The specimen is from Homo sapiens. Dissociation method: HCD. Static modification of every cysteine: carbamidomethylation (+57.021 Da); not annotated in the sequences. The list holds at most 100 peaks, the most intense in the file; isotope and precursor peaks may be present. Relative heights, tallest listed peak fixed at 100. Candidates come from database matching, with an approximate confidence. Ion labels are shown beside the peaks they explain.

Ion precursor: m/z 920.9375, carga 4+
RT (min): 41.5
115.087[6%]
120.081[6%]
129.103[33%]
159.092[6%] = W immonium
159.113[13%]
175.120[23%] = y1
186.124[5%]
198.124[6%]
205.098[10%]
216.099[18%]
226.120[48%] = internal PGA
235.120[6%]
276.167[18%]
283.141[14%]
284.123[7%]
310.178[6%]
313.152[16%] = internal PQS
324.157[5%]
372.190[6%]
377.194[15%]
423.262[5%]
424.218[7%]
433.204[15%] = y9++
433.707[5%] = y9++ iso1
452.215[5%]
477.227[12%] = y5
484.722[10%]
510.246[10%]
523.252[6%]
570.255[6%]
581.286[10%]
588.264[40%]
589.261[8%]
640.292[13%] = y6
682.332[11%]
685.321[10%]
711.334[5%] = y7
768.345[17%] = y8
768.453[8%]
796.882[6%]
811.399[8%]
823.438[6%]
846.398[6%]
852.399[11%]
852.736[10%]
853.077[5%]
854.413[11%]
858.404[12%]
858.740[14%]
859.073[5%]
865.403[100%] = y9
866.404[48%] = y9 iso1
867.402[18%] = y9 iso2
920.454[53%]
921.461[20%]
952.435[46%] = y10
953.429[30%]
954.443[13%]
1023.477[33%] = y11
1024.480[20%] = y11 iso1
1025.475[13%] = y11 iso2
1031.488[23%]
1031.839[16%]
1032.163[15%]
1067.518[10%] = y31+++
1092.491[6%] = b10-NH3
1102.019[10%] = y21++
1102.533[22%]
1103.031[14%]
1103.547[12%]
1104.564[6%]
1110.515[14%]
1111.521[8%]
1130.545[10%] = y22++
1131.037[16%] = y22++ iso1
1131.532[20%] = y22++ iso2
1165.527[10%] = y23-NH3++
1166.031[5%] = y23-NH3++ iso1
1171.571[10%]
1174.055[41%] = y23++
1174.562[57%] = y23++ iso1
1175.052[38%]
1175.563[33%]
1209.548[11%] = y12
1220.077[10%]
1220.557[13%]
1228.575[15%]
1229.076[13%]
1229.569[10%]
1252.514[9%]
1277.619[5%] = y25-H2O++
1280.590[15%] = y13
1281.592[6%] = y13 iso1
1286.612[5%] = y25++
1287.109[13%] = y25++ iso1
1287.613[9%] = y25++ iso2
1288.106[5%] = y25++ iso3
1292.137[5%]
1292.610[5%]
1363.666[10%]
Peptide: YPYGDGNRSVPQSGPTVRPQEDAWASPGAYGMGGR
Est. probability: 90%
Other possibilities: none
Modifications: none
Molecular formula: C159H234N48O52S
Calculated monoisotopic mass: 3679.6862 Da
Mass error: +9.4 ppm
Cleavages seen: 15 of 34
Source protein: BAG family molecular chaperone regulator 4 (BAG4, O95429)
Residues: 220-254